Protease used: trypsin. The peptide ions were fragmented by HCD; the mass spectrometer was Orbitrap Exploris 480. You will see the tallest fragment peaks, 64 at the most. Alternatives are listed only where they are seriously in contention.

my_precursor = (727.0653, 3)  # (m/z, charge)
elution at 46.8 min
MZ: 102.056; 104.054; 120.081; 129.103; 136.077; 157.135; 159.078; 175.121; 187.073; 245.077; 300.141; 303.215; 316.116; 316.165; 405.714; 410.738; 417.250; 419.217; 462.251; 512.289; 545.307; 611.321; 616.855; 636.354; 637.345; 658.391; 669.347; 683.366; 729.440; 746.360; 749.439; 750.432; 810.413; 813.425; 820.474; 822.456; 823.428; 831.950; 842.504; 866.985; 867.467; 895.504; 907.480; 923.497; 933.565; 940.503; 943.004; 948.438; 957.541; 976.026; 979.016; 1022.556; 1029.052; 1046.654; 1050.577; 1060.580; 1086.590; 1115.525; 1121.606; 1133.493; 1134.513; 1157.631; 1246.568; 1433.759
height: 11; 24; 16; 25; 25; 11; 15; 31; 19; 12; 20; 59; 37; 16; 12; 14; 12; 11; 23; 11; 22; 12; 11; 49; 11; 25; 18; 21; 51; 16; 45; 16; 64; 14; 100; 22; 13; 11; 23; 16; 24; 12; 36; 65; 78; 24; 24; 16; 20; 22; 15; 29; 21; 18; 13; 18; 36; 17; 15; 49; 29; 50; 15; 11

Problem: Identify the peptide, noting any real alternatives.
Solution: RPEIDAQLVAEN(+0.98)IALQLER - very strong

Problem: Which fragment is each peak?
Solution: 102.056 E immonium | 175.121 y1 | 316.116 AEN(+0.98) internal | 405.714 b7^2 | 417.250 y3 | 462.251 b8^2 | 545.307 y4 | 611.321 b5 | 658.391 y5 | 669.347 b12^2 | 729.440 y6 | 810.413 b7 | 842.504 y7 | 895.504 a8 | 923.497 b8 | 940.503 y8-17 | 957.541 y8 | 1022.556 b9 | 1086.590 y9 | 1157.631 y10 | 1433.759 b13-17

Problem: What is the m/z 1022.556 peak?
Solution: The signal at m/z 1022.556 is annotated b9: the first 9 residues (RPEIDAQLV), charge 1+.